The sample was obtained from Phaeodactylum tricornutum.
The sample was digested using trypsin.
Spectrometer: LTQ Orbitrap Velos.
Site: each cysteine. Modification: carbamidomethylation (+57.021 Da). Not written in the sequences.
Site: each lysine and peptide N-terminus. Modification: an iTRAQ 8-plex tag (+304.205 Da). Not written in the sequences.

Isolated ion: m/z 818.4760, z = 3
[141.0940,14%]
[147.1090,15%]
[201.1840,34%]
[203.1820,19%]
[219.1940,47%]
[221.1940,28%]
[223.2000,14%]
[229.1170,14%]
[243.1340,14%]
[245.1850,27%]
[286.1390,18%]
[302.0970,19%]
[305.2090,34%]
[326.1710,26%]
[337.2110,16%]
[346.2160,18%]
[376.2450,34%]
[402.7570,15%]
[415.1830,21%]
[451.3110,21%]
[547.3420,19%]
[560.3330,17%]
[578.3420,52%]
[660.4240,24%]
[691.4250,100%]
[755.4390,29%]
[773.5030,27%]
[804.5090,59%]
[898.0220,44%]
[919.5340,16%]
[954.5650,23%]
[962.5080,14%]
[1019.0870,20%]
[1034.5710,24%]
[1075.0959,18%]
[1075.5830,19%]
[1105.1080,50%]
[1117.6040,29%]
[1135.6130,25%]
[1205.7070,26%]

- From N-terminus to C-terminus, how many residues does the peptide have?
  The peptide is 17 residues long.

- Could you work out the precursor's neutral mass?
  Computed: 2452.406 Da. Method: (m/z − 1.00728) × 3.

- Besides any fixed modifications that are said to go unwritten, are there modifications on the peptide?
  Yes. Present: deamidation on N6.

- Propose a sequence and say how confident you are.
  ATTLIN[Deamidated]DTINKLEGDLL (confident)

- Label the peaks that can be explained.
  internal IN[Deamidated] (229.1170) | internal LE (243.1340) | y2 (245.1850) | internal GDL (286.1390) | internal EGD (302.0970) | whole tag (305.2090) | b1 (376.2450) | internal LEGD (415.1830) | b3-H2O (560.3330) | b3 (578.3420) | b4 (691.4250) | b5 (804.5090) | b11++ (898.0220) | b6 (919.5340) | b12++ (954.5650) | b13++ (1019.0870) | b7 (1034.5710) | b15++ (1105.1080) | b8-H2O (1117.6040) | b8 (1135.6130) | y8 (1205.7070)